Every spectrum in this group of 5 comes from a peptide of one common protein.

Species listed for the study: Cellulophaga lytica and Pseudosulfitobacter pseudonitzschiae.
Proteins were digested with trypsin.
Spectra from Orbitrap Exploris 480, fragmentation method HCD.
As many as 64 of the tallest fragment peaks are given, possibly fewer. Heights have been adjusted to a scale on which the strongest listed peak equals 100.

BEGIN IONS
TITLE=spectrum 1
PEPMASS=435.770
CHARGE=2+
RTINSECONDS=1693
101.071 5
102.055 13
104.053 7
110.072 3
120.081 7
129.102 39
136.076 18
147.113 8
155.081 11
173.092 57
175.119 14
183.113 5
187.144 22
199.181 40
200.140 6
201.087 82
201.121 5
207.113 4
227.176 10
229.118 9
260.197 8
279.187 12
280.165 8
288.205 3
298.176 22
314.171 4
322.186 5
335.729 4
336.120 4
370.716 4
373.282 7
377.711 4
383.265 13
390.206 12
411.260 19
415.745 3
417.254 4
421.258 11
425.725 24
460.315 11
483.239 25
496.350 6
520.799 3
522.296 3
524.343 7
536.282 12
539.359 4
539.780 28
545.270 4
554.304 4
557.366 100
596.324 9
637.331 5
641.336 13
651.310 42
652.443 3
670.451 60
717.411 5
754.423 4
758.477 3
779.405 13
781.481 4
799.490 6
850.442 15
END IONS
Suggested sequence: AELPSLIK, almost certain
Peak labels: E immonium (102.055), y1-H2O (129.102), y1 (147.113), a2 (173.092), b2 (201.087), y2 (260.197), y5++ (279.187), int LPS-H2O (280.165), int LPS (298.176), b3 (314.171), y6++ (335.729), y3 (373.282), int LPSL (411.260), y4 (460.315), y5-H2O (539.359), y5 (557.366), y6-H2O (652.443), y6 (670.451), y7-H2O (781.481), y7 (799.490)

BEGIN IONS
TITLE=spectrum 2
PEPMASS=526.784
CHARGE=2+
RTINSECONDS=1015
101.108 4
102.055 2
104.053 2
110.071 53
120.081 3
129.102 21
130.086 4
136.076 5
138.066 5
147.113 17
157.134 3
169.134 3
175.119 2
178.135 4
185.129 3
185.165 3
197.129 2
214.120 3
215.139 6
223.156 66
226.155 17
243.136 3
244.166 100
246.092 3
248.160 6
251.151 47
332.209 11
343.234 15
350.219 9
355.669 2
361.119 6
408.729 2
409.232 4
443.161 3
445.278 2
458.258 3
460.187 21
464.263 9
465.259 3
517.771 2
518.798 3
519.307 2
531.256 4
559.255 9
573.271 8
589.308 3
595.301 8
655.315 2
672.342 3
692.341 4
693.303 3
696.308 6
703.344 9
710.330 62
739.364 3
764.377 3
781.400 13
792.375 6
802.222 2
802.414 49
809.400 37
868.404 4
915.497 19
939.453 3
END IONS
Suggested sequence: HIVNMDVPK, almost certain
Peak labels: K immonium (101.108), M immonium (104.053), H immonium (110.071), y1-H2O (129.102), y1-NH3 (130.086), y1 (147.113), int VP-CO (169.134), int VP (197.129), int VN (214.120), a2 (223.156), y2-H2O (226.155), y2 (244.166), int NM (246.092), b2 (251.151), b3-H2O (332.209), y3 (343.234), b3 (350.219), b6++ (355.669), int NMD (361.119), y4 (458.258), int VNMD (460.187), b4 (464.263), b5 (595.301), b6-NH3 (693.303), y6 (703.344), b6 (710.330), a7 (781.400), b7-NH3 (792.375), y7 (802.414), b7 (809.400), y8 (915.497)

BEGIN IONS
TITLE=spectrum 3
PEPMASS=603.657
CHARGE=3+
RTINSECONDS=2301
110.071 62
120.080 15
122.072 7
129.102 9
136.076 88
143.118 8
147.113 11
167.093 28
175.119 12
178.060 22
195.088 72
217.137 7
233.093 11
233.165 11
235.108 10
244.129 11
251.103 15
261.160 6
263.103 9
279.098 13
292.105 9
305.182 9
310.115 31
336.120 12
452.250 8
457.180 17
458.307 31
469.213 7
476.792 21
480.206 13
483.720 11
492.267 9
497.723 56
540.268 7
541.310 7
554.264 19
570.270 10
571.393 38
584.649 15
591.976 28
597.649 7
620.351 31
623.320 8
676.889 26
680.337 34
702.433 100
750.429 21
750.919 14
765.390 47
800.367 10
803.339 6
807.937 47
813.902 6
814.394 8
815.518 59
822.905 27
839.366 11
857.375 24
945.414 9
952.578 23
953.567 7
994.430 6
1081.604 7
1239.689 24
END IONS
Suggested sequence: GHDFIGTEHLMLGLLR, almost certain
Peak labels: H immonium (110.071), F immonium (120.080), a2 (167.093), y1 (175.119), b2 (195.088), int FI-CO (233.165), int DF-CO (235.108), int FI (261.160), int DF (263.103), b3-H2O (292.105), b3 (310.115), b4 (457.180), y4 (458.307), y8++ (476.792), b9++ (497.723), y9++ (541.310), b10++ (554.264), b5 (570.270), y5 (571.393), y15+++ (584.649), p-H2O+++ (597.649), y11++ (620.351), y12++ (676.889), y6 (702.433), y13++ (750.429), y14++ (807.937), y7 (815.518), b8-H2O (839.366), b8 (857.375), y8 (952.578), b9 (994.430), y11 (1239.689)

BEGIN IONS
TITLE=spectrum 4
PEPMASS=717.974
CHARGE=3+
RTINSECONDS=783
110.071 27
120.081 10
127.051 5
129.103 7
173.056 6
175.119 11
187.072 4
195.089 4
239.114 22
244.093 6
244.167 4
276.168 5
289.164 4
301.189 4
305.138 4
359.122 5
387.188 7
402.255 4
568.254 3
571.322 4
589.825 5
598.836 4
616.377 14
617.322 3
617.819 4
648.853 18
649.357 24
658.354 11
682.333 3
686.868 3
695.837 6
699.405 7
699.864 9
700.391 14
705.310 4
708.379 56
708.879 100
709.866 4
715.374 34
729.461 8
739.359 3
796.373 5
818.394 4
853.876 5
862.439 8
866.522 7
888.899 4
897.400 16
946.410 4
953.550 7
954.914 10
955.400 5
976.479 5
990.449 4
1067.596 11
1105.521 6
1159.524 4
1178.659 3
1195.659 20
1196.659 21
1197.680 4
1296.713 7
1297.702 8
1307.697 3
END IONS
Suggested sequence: GDADSDNDEKENFGGGATAGPK, almost certain
Peak labels: F immonium (120.081), y1-H2O (129.103), b2 (173.056), b3 (244.093), y2 (244.167), y3 (301.189), b4 (359.122), int EKE (387.188), y13++ (617.322), y13++ M+1 (617.819), y8 (658.354), y9 (715.374), y15++ (739.359), y16++ (796.373), y17++ (853.876), y10 (862.439), y18-NH3++ (888.899), y18++ (897.400), y19-NH3++ (946.410), y19++ (954.914), y11 (976.479), y20++ (990.449), y12 (1105.521)

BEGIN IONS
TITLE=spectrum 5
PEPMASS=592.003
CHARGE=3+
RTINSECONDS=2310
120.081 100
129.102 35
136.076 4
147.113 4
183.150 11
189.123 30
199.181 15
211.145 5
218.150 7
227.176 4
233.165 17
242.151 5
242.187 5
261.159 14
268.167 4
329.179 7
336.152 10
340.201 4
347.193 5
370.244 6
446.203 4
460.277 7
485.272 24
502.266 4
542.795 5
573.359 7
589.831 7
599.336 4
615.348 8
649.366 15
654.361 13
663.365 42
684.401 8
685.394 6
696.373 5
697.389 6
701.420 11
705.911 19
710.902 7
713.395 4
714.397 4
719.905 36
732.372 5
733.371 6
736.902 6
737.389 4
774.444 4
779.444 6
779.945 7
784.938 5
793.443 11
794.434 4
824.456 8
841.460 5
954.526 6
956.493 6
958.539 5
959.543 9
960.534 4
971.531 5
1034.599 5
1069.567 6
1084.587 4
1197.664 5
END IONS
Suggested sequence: AGLKDPNKPIGSFIFLG, almost certain
Peak labels: F immonium (120.081), int PI-CO (183.150), y2 (189.123), int PI (211.145), int FI-CO (233.165), b3 (242.151), int LK (242.187), int FI (261.159), int PIG (268.167), int PNK (340.201), b4 (370.244), b5 (485.272), int PIGSF (502.266), b12++ (589.831), int PIGSFI (615.348), b13-H2O++ (654.361), b13++ (663.365), b7 (696.373), b14-H2O++ (710.902), b14++ (719.905), b15-NH3++ (784.938), b15++ (793.443), b8 (824.456), b16-NH3++ (841.460), b10 (1034.599)

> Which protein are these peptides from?
ATPase AAA-2 domain protein (Celly_2413, F0RHG4, Cellulophaga lytica).

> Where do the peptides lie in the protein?
GHDFIGTEHLMLGLLR (24-39), GDADSDNDEKENFGGGATAGPK (164-185), HIVNMDVPK (435-443), AELPSLIK (532-539), AGLKDPNKPIGSFIFLG (561-577).

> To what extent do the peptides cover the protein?
The covered part amounts to 72 of 850 residues (8%).